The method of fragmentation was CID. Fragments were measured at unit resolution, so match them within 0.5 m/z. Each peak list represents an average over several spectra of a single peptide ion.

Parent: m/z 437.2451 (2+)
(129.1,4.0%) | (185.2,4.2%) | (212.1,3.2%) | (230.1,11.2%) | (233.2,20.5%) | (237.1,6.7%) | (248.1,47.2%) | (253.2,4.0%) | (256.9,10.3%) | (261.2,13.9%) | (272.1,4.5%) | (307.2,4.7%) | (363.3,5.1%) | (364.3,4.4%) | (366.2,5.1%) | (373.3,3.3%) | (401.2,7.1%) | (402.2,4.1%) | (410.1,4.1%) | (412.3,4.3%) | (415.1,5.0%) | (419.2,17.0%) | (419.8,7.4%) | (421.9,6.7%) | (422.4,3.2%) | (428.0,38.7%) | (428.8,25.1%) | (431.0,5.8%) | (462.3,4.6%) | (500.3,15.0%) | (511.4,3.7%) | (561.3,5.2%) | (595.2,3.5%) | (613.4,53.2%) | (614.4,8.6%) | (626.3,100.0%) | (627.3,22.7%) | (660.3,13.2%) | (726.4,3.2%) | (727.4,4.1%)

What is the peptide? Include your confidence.
FLIHDTK, 99%

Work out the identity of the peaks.
y1-H2O	129.1
y2-H2O	230.1
a2	233.2
y2	248.1
b2	261.2
y5++	307.2
y3	363.3
parent-H2O++	428.0
y4	500.3
b4	511.4
y5	613.4
y5 isotope	614.4
b5	626.3
b5 isotope	627.3
y6	726.4
b6	727.4

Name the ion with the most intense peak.
What appears at m/z 626.3 is b5, namely the first 5 residues (FLIHD), charge 1+.

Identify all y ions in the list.
y2, y3, y4, y5 and y6.